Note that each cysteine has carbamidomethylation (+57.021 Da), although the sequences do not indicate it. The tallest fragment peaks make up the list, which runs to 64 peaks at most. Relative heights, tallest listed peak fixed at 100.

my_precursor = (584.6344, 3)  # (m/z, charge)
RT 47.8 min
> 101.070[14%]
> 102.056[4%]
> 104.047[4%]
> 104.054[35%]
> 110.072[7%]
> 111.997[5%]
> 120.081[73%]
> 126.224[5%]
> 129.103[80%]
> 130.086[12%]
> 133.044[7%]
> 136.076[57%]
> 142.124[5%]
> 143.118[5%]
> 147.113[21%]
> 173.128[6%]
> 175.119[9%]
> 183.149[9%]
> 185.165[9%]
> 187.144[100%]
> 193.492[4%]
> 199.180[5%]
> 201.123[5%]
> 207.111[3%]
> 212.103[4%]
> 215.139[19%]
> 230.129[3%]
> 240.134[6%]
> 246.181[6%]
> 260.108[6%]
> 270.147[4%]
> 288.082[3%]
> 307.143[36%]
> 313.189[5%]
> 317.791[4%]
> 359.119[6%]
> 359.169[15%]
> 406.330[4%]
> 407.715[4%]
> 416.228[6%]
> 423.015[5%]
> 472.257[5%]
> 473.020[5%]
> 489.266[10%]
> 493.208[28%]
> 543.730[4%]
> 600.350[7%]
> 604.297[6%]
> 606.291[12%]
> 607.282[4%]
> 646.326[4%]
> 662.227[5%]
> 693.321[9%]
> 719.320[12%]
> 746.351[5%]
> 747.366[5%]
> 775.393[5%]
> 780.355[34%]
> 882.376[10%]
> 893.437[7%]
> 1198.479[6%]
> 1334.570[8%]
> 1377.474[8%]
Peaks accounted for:
Imm-Q	101.070
Imm-E	102.056
Imm-M	104.054
Imm-F	120.081
y(1)-H2O	129.103
y(1)-NH3	130.086
Imm-C(cam)	133.044
y(1)	147.113
b(2)	260.108
y(2)	307.143
int(PNF)	359.169
int(PNFL)	472.257
y(4)	493.208
y(5)	606.291
y(6)	693.321
y(7)	780.355
y(8)	893.437
Likeliest peptide: MQKPNFLISSLGECK
P(correct): 0.99
Mods: only the fixed ones
Calculated monoisotopic mass: 1750.8746 Da
Share of listed intensity explained: 48%
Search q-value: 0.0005
Source protein: ATP-dependent 6-phosphofructokinase (pfk, S6A5C1)
Measured neutral mass: 1750.881 Da
Residues whose order the peaks leave open: M1-Q2, K3-L7, G12-E13

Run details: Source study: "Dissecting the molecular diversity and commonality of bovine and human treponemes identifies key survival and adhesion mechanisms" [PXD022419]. Experimental condition: organism: Treponema pedis; material: cell pellet. Protein digestion was performed with trypsin. Spectrometer: Q Exactive.